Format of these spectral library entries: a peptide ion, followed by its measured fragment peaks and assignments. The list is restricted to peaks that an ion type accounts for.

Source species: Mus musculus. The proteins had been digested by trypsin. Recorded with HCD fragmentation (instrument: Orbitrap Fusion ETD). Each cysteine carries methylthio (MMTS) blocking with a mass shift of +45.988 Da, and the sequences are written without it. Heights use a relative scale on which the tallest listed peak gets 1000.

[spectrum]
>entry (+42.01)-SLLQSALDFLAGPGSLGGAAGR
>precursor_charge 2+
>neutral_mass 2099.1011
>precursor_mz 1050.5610
120.080 76 immonium F
175.118 61 y1
216.098 38 internal QS
225.123 146 b2-18
232.141 86 y2
242.149 71 internal LQ
243.134 149 b2
303.177 63 y3
328.223 74 a3
355.234 37 internal LLQ
356.217 320 b3
400.220 38 internal LQSA
431.237 43 y5
484.277 116 b4
488.257 179 y6
553.298 186 b5-18
571.307 130 b5
601.339 65 y7
624.335 365 b6-18
642.345 150 b6
755.430 192 b7
842.449 456 y10
870.458 93 b8
882.445 49 y11-17
899.470 1000 y11
952.490 31 y12-18
970.508 579 y12
1017.531 56 b9
1083.591 224 y13
1230.657 185 y14
1345.688 248 y15
1458.769 185 y16
1529.820 53 y17
1616.840 93 y18
1744.896 37 y19
Assignment confidence: almost certain

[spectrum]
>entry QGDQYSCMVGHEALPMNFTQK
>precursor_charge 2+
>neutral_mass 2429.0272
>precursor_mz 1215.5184
129.102 49 y1-18
147.113 46 y1
230.114 49 internal TQ
257.160 59 y2-18
258.145 84 y2-17
275.171 57 y2
301.115 86 b3
343.144 99 internal PMN
376.220 160 y3
411.165 43 b4-18
412.147 176 b4-17
490.213 54 internal PMNF
523.290 131 y4
574.236 55 b5-18
575.212 160 b5-17
637.333 107 y5
662.245 47 b6-17
719.320 69 internal PMNFTQ
768.384 51 y6
847.417 72 y7-18
848.405 127 y7-17
865.426 1000 y7
978.511 115 y8
1049.550 135 y9
1178.583 97 y10
1206.522 111 p-18(2+)
1207.018 362 p-17(2+)
1235.438 61 b11-17
1315.648 100 y11
1364.482 76 b12-17
1365.482 78 b12-17 M+1
1372.672 222 y12
1381.510 53 b12
1435.521 147 b13-17
1452.523 52 b13
1471.744 58 y13
1472.746 69 y13 M+1
1547.610 63 b14-18
1548.601 232 b14-17
1565.630 94 b14
1566.629 102 b14 M+1
Assignment confidence: almost certain